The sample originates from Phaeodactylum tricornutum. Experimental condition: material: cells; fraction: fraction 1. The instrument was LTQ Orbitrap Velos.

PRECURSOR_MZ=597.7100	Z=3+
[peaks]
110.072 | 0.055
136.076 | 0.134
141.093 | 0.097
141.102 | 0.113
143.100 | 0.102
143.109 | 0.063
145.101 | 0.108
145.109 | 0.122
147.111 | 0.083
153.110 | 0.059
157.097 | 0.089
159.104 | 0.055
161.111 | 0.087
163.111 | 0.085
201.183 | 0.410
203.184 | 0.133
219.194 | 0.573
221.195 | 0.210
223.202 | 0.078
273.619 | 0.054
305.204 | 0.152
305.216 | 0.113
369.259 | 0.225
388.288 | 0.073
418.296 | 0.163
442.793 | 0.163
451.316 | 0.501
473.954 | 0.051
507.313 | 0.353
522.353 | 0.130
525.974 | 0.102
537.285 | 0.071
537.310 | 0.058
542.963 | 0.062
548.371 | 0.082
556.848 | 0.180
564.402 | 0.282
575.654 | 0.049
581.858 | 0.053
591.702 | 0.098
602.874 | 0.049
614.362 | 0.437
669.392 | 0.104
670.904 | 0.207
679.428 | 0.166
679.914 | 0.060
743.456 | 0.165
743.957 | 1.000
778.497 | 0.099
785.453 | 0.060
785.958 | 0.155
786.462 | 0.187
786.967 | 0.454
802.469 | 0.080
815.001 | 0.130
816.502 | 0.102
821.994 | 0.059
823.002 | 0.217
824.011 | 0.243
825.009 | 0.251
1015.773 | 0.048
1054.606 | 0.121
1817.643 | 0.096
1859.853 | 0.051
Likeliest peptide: [iTRAQ8plex]-K[iTRAQ8plex]FEVDLK[iTRAQ8plex]
Confidence: 99%
PTMs: an iTRAQ 8-plex tag on the N-terminus, an iTRAQ 8-plex tag on K1 and an iTRAQ 8-plex tag on K7
Mass error: +0.7 ppm
Explained intensity: 29%
Bond coverage: 6 of 6
Explained peaks: intact tag = 305.216, b1++ = 369.259, b2++ = 442.793, y1 = 451.316, b3++ = 507.313, b4++ = 556.848, y2 = 564.402, precursor-H2O+++ = 591.702, b5++ = 614.362, b6++ = 670.904, y3 = 679.428, y4 = 778.497, y6 = 1054.606